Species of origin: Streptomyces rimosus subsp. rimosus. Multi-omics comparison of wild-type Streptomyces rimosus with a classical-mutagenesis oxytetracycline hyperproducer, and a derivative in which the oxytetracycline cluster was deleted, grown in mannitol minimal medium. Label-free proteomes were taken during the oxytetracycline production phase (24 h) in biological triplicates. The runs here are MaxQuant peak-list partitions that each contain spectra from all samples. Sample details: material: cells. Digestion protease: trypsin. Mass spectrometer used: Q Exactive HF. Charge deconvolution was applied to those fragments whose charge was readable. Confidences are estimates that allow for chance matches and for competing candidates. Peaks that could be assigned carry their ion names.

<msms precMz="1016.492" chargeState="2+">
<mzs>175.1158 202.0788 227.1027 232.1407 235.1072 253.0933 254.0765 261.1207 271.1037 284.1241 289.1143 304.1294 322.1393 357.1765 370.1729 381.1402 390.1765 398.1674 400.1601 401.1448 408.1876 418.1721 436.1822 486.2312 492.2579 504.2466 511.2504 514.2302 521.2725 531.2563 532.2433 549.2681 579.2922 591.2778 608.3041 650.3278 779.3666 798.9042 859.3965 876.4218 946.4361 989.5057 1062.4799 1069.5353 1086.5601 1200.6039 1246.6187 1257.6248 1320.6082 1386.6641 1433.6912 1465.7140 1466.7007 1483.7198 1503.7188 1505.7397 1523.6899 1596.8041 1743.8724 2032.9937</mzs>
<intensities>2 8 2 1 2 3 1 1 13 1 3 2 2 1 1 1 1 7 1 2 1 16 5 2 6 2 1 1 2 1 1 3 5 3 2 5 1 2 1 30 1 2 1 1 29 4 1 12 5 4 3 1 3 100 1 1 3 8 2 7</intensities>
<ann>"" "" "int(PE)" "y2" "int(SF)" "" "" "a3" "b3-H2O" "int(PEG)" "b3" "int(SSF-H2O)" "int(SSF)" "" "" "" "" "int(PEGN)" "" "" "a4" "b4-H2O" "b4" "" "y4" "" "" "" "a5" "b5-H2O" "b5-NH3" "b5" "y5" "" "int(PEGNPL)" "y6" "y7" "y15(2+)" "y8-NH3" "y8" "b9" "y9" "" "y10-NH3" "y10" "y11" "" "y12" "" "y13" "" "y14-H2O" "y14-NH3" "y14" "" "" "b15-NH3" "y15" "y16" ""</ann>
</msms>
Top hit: NSSFLPEGNPLPEASPYGR (very high)
Modified residues: none; Monoisotopic mass: 2030.9698 Da; Intensity explained: 85%; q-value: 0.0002; Protein: Transketolase (tkt, A0ABY3Z9W4); Location: 409-427; Species: Streptomyces rimosus; Order taken from the database: N1-S3, P16-Y17, G18-R19